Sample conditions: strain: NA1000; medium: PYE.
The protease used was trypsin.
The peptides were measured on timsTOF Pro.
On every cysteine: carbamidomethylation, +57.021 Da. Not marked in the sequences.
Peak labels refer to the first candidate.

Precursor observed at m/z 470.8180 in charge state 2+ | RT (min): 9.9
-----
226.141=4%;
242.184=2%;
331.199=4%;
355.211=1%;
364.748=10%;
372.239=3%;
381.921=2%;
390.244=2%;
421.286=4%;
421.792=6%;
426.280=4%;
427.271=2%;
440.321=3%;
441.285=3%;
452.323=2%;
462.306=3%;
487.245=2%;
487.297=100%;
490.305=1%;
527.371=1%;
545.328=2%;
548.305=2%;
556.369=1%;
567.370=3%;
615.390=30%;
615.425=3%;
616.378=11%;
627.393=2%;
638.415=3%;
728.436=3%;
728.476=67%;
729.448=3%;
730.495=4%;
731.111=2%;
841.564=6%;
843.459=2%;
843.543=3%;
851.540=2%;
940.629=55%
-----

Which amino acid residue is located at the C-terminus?
Arginine, i.e. R.

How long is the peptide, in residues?
8 residues.

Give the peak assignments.
487.297  y4
728.476  y6
940.629  parent
615.390  y5
364.748  y6^2+
841.564  y7
421.286  y7^2+
638.415  b6
372.239  y3-H2O
462.306  parent-NH3^2+
390.244  y3
452.323  int ILKP
242.184  int LK

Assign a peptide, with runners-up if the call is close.
#1 VILKPSKR - very high

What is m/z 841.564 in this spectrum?
For m/z 841.564, the assignment is y7: the last 7 residues (ILKPSKR), charge 1+.

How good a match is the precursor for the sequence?
Calculated m/z 470.8187 implies an error of -1.6 ppm.

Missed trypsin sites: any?
Uncut after K7; total 1.